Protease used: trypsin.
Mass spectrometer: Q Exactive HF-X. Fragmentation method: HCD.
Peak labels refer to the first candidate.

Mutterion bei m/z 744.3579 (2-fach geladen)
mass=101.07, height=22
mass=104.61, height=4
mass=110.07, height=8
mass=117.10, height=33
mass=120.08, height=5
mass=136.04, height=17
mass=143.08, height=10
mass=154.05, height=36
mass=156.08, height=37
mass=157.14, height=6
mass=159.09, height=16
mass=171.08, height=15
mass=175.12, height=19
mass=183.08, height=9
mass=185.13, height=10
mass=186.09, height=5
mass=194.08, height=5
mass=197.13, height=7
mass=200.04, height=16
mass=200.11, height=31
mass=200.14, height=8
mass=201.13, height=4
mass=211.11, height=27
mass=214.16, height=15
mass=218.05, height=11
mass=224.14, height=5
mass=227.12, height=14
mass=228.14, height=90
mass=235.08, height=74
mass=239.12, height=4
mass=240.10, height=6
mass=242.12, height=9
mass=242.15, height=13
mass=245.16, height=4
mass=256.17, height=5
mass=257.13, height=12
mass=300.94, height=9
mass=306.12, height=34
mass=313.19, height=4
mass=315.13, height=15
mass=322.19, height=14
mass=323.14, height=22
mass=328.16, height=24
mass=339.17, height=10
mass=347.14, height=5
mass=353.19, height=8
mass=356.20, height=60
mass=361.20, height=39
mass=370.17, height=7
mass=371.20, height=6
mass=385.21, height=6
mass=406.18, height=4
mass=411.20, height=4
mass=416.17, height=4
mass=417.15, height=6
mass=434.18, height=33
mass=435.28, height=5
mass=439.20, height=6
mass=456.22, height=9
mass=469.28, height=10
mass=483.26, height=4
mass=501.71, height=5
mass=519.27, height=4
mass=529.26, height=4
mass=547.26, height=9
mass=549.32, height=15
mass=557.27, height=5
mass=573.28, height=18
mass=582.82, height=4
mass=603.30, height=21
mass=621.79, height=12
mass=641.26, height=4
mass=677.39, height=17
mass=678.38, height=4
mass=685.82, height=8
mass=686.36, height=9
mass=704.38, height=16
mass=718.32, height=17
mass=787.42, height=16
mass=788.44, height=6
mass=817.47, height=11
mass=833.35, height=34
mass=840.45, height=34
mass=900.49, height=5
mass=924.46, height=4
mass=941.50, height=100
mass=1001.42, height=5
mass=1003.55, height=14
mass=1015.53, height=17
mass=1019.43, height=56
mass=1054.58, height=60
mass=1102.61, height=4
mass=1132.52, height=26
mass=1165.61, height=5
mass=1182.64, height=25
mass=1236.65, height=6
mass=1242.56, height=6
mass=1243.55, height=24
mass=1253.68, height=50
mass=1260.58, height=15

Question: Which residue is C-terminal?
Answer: Histidine [H].

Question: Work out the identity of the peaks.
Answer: 156.08 [y1 +H], 227.12 [y2 +A], 328.16 [y3 +T], 456.22 [y4 +Q], 603.30 [y5 +F], 718.32 [y6 +D], 833.35 [y7 +D], 1019.43 [y8 +W], 1132.52 [y9 +L], 1260.58 [y10 +Q], 228.14 [b2 +VQ], 356.20 [b3 +Q], 469.28 [b4 +L], 439.20 [y4-NH3], 1001.42 [y8-H2O], 501.71 [y8-NH3^2], 1242.56 [y10-H2O], 1243.55 [y10-NH3], 621.79 [y10-H2O^2], 685.82 [y11-H2O^2], 211.11 [b2-NH3], 339.17 [b3-NH3], 200.14 [a2], 417.15 [int WDD], 101.07 [imm Q], 110.07 [imm H], 120.08 [imm F], 159.09 [imm W]

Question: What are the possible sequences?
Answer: VQQLWDDFQTAH
Confidence: almost certain, 99%